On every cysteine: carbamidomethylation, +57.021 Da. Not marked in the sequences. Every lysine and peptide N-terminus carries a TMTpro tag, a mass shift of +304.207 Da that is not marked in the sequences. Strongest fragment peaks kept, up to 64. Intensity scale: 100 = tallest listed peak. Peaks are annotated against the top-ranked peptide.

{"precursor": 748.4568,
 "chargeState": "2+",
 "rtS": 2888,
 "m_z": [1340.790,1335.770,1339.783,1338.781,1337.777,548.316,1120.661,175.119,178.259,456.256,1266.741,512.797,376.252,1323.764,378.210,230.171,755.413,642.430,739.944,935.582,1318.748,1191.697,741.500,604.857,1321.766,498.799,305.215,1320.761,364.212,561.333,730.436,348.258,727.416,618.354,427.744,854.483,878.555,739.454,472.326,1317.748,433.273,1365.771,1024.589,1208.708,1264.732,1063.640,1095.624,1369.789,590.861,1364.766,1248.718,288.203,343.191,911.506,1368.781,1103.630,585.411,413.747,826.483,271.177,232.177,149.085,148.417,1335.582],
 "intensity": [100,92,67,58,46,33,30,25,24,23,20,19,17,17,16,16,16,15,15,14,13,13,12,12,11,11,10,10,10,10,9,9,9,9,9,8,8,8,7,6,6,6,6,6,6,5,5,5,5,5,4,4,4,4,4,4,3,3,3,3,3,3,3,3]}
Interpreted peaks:
175.12: y1 +R
288.20: y2 +L
472.33: y4 +AL
585.41: y5 +L
642.43: y6 +G
741.50: y7 +V
878.56: y8 +H
935.58: y9 +G
1063.64: y10 +Q
1120.66: y11 +G
376.25: b1 +A
433.27: b2 +G
561.33: b3 +Q
618.35: b4 +G
755.41: b5 +H
854.48: b6 +V
427.74: b6 2+
911.51: b7 +G
456.26: b7 2+
1024.59: b8 +L
512.80: b8 2+
1095.62: b9 +A
548.32: b9 2+
1208.71: b10 +L
604.86: b10 2+
271.18: y2-NH3
1103.63: y11-NH3
348.26: a1
727.42: a5
826.48: a6
739.45: p-H2O 2+
739.94: p-NH3 2+
305.22: intact tag
Candidates, best first:
  AGQGHVGLALLR (confidence 99%)
Chemical formula: C60[13C]7H115N19[15N]2O17
Monoisotopic mass: 1494.8955 Da
Share of listed intensity explained: 38%
From protein: Iron-sulfur cluster assembly factor IBA57, mitochondrial (Iba57, Q8CAK1)
Measured neutral mass: 1494.899 Da
Order not fixed by the main ion series: none

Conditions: Source species: Mus musculus. Conditions of this sample: material: heart. Digest: trypsin. Fragmentation by HCD; spectra measured on Orbitrap Fusion Lumos.